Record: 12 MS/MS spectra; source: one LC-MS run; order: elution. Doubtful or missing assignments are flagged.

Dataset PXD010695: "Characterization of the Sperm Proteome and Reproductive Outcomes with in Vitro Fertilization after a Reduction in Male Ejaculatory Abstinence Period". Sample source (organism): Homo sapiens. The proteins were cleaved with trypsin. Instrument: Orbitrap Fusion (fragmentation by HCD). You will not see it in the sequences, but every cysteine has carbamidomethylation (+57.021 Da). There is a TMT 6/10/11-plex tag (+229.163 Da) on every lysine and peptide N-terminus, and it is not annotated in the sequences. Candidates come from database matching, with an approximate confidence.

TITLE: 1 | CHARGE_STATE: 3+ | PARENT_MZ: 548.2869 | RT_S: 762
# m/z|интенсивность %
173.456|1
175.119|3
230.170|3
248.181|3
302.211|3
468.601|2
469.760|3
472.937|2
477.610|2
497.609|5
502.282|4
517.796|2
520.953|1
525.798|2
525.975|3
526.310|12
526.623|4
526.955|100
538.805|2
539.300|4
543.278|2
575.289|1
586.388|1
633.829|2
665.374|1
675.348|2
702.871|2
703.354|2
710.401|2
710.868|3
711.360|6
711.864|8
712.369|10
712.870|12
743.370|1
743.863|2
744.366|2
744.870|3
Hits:
#1 M(+15.99)MMQSGEAKR (favoured)
#2 MM(+15.99)MQSGEAKR (outside chance)
#3 MMM(+15.99)QSGEAKR (outside chance)
Marked peaks for the first candidate: precursor-CH4SO+++ (526.955); y1 (175.119); whole tag (230.170); y3++ (302.211); y9++ (633.829); b3-CH4SO (575.289); y3-NH3 (586.388)

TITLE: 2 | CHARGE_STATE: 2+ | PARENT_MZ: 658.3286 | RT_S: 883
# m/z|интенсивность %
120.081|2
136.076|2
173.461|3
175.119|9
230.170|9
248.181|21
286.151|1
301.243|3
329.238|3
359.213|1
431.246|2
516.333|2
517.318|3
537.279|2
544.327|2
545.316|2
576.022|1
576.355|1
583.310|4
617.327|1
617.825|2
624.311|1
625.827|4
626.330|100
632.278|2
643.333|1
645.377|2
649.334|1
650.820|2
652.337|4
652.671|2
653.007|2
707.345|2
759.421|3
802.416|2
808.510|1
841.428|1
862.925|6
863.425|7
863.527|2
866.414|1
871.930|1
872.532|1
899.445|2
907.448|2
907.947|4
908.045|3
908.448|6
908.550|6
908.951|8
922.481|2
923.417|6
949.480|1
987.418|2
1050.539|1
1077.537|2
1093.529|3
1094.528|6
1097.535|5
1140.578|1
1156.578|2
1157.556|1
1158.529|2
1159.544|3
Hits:
#1 VSEM(+15.99)SSFQR (probable)
Marked peaks: precursor-CH4SO++ (626.330); y1 (175.119); whole tag (230.170); y8-CH4SO (923.417); b1 (329.238); a1 (301.243); a3 (517.318); b6-CH4SO (802.416); b8-CH4SO (1077.537); y6-CH4SO (707.345); y4 (537.279); Imm-F (120.081); y8 (987.418); b3 (545.316); b7-CH4SO (949.480); y2-NH3 (286.151); y5 (624.311); b6 (866.414)

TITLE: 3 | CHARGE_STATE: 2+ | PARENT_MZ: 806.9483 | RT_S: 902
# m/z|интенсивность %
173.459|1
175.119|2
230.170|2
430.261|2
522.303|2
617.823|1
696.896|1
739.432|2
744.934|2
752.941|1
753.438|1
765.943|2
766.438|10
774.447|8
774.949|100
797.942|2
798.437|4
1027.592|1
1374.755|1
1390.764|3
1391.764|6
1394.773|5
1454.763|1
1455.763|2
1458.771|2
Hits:
#1 GGNM(+15.99)KEVFTR (uncertain)
Marked peaks: precursor-CH4SO++ (774.949); precursor-NH3++ (798.437); whole tag (230.170); y1 (175.119); y4 (522.303); precursor-H2O++ (797.942); a3 (430.261); b6-CH4SO (1027.592)

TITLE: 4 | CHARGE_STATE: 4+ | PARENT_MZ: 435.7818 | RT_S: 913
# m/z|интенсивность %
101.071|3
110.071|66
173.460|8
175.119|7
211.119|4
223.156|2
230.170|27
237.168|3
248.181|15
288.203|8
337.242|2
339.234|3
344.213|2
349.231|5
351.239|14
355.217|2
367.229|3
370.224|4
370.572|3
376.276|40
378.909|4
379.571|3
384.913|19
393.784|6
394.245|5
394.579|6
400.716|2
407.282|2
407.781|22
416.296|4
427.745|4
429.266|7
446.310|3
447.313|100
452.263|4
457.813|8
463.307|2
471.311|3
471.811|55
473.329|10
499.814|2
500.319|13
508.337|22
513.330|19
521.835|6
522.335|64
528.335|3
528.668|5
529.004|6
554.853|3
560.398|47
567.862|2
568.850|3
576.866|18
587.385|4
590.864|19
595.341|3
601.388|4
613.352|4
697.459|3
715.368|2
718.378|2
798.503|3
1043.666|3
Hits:
#1 NKIQTHLAK (secure)
Marked peaks: y2 (447.313); Imm-H (110.071); b5++ (522.335); b4++ (471.811); y3 (560.398); y1 (376.276); whole tag (230.170); b3++ (407.781); b5-H2O++ (513.330); b6++ (590.864); b2++ (351.239); b6+++ isotope (394.579); b6+++ (394.245); y4++ (349.231); y4 (697.459); b5 (1043.666); y5 (798.503); Imm-Q (101.071); b1 (344.213)

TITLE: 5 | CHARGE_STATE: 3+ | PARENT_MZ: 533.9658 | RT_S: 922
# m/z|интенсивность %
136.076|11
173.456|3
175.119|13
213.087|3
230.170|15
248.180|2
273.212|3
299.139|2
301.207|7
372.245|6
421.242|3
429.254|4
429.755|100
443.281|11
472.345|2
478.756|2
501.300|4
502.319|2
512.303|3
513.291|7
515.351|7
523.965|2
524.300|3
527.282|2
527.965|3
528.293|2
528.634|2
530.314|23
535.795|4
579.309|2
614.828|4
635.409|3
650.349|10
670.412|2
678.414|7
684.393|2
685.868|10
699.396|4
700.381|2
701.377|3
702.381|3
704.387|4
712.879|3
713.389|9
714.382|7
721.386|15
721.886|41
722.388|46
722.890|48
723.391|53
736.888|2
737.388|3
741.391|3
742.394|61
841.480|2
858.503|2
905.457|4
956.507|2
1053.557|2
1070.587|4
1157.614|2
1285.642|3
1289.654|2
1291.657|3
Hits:
#1 AAASPDYYKR (probable)
Marked peaks: y4++ (429.755); b6 (742.394); b4 (530.314); whole tag (230.170); y1 (175.119); Imm-Y (136.076); b3 (443.281); y9++ (650.349); b9++ (713.389); y2-NH3 (515.351); y3-NH3 (678.414); b1 (301.207); b2 (372.245); y6++ (535.795); b9-H2O++ (704.387); y6 (1070.587); b7 (905.457); y8++ (614.828); PD internal (213.087); a1 (273.212); y4-NH3++ (421.242); b4-H2O (512.303); precursor-H2O+++ (527.965); y4-NH3 (841.480); y7++ (579.309); y6-NH3++ (527.282); y4 (858.503); y5-NH3 (956.507); y7 (1157.614); y6-NH3 (1053.557); a4 (502.319); YYK internal (684.393); precursor-NH3+++ (528.293); y5-NH3++ (478.756)

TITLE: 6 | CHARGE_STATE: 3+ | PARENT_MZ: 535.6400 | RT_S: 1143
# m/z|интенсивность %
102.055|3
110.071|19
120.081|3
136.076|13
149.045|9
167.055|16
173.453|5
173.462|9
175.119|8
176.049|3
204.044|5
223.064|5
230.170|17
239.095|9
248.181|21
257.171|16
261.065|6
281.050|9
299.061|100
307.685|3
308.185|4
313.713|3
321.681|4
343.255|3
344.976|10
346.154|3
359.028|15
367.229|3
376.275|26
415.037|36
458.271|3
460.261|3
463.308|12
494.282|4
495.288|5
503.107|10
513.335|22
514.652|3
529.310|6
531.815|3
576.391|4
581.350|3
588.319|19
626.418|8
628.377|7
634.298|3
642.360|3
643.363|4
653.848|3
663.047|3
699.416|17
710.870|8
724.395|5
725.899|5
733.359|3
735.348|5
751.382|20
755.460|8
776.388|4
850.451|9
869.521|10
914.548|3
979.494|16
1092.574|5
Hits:
#1 TEQYVELHK (secure)
Marked peaks: y1 (376.275); y2 (513.335); b4 (751.382); Imm-H (110.071); b3 (588.319); whole tag (230.170); b6 (979.494); y2++ (257.171); Imm-Y (136.076); b5 (850.451); y4 (755.460); y3 (626.418); b7 (1092.574); b2 (460.261); y3++ (313.713); Imm-E (102.055)

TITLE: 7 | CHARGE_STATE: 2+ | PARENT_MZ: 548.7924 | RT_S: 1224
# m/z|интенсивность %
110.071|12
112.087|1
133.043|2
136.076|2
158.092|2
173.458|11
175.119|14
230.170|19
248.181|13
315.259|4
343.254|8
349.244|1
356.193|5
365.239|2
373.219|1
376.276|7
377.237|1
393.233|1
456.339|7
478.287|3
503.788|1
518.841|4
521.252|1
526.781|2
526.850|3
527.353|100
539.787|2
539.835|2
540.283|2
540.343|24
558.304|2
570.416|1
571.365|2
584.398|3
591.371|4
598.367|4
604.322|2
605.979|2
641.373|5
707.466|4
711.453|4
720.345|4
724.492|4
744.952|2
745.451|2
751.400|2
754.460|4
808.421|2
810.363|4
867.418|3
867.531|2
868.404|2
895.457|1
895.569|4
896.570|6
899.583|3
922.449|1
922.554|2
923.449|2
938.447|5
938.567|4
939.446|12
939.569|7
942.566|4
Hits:
#1 FTICGNR (probable)
Marked peaks: whole tag (230.170); y1 (175.119); b3 (591.371); y6 (720.345); b2 (478.287); precursor-NH3++ (540.283); y1-NH3 (158.092); b4 (751.400); b5 (808.421); Imm-C(cam) (133.043); precursor-H2O++ (539.787); Imm-R-NH3 (112.087); a1 (349.244); b1 (377.237)

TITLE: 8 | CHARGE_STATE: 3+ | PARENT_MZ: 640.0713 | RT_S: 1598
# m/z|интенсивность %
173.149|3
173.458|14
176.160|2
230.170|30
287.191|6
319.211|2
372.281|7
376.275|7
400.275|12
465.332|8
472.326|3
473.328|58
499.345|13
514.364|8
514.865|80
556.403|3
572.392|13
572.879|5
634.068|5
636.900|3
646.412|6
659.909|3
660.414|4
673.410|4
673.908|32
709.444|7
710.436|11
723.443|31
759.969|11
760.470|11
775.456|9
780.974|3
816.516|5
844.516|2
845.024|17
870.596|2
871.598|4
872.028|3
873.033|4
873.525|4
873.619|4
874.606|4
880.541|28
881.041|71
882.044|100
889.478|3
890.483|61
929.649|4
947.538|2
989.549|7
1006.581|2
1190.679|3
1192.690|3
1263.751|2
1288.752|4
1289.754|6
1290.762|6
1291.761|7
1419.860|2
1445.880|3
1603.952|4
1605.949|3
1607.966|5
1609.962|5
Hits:
#1 GIVFEDVKVPK (secure)
Marked peaks: y5++ (514.865); b6 (890.483); y2 (473.328); b8++ (673.908); b9++ (723.443); whole tag (230.170); y3 (572.392); b3 (499.345); b2 (400.275); y8++ (710.436); y9++ isotope (760.470); y9++ (759.969); b5 (775.456); y4++ (465.332); y1 (376.275); a2 (372.281); b7 (989.549); b1 (287.191); b4 (646.412); precursor-H2O+++ (634.068); y10++ (816.516); y4 (929.649); y7++ (636.900); VKV internal (556.403); b9 (1445.880); y8 (1419.860)

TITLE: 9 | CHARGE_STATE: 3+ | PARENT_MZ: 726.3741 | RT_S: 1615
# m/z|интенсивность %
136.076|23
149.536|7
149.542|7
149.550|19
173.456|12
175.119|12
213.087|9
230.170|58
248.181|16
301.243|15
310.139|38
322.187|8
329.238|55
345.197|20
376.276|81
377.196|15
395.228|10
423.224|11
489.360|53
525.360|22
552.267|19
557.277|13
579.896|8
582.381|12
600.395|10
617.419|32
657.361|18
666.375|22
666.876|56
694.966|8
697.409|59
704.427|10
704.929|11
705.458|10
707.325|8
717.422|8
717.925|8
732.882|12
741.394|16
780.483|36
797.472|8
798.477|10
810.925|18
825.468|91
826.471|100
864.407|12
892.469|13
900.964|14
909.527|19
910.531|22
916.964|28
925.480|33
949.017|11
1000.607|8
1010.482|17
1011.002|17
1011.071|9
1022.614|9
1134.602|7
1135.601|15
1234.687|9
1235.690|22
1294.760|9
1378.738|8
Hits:
#1 DPDGNKIDLVCDAMR (probable)
Marked peaks: whole tag (230.170); y14++ (916.964); b1 (345.197); y12++ (810.925); b8++ (657.361); y3 (377.196); b12++ (900.964); b3 (557.277); y1 (175.119); y7 (864.407)

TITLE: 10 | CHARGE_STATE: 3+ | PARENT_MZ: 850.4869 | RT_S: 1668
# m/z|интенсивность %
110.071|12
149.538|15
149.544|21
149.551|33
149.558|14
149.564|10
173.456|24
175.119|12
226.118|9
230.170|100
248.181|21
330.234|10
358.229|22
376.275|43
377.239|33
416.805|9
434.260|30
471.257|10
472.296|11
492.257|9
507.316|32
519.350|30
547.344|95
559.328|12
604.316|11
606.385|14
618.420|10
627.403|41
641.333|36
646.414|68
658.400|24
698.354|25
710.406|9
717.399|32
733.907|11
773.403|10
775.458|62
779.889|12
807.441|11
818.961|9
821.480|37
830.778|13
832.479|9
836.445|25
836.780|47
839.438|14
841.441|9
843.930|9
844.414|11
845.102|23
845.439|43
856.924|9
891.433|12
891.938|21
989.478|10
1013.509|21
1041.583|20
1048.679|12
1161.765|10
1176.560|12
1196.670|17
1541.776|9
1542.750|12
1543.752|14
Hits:
#1 ASTDLSQDELVLTDVKK (probable)
Marked peaks: whole tag (230.170); y1 (376.275); b5 (717.399); y5 (1048.679); b9 (1176.560); b4 (604.316); y6 (1161.765); y3++ (416.805)

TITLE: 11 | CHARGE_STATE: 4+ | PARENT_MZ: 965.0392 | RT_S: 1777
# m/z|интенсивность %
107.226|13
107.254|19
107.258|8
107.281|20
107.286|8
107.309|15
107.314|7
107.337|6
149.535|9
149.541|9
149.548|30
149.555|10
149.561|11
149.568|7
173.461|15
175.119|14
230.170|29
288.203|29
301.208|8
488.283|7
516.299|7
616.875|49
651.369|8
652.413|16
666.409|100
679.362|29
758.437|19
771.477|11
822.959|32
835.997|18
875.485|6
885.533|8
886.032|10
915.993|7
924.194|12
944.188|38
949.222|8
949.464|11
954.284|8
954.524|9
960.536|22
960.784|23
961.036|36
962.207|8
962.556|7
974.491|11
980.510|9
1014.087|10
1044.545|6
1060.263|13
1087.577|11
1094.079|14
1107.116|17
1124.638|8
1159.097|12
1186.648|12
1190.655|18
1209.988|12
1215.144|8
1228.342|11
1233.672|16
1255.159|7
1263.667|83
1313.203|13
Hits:
#1 AASGYPVKVPLEVQEADEAKLQQTEAELR (secure)
Marked peaks: b9++ (666.409); y20++ (1263.667); b8++ (616.875); precursor-NH3++++ isotope (961.036); y12++ (822.959); whole tag (230.170); b5 (679.362); y2 (288.203); precursor-NH3++++ (960.784); precursor-H2O++++ (960.536); y11++ (758.437); b12++ (835.997); b27+++ (1190.655); b17++ (1107.116); y1 (175.119); y17++ (1094.079); y24+++ (1060.263); y21++ (1313.203); b20+++ (924.194); y8 (974.491); y9 (1087.577); b28+++ (1228.342); b11++ (771.477); b15++ (1014.087); b13++ isotope (886.032); y15++ (980.510); b1 (301.208); y19++ (1215.144); a5 (651.369); b13++ (885.533); y4 (488.283); b4 (516.299); y20-NH3++ (1255.159); y14++ (915.993); b7 (875.485); y16++ (1044.545)

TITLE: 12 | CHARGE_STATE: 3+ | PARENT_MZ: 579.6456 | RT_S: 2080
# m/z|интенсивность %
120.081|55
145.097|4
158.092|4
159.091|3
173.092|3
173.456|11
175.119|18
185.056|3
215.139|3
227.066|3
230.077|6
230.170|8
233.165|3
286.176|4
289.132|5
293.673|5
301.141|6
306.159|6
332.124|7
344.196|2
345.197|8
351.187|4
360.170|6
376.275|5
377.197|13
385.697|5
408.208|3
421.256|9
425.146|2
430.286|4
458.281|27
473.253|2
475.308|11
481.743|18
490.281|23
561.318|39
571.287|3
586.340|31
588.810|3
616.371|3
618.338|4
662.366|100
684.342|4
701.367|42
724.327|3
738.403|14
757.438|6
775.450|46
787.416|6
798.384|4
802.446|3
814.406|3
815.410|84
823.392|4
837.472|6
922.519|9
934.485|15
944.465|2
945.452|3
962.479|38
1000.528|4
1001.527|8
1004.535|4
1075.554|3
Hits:
#1 DLQDNFLTALAMR (secure)
Marked peaks: y6 (662.366); b5 (815.410); Imm-F (120.081); y7 (775.450); b4 (701.367); y5 (561.318); b6 (962.479); b3 (586.340); b2 (458.281); y4 (490.281); y1 (175.119); a6 (934.485); y3 (377.197); y8 (922.519); whole tag (230.170); b1 (345.197); y7-H2O (757.438); DN internal (230.077); y3-NH3 (360.170); y2 (306.159); a5 (787.416); y2-NH3 (289.132); LTA internal (286.176); y1-NH3 (158.092); b5-NH3 (798.384); b4-NH3 (684.342); a2 (430.286); TA-CO internal (145.097); TA internal (173.092); b6-NH3 (945.452); b7 (1075.554); LT internal (215.139); b6-H2O (944.465); y4-NH3 (473.253)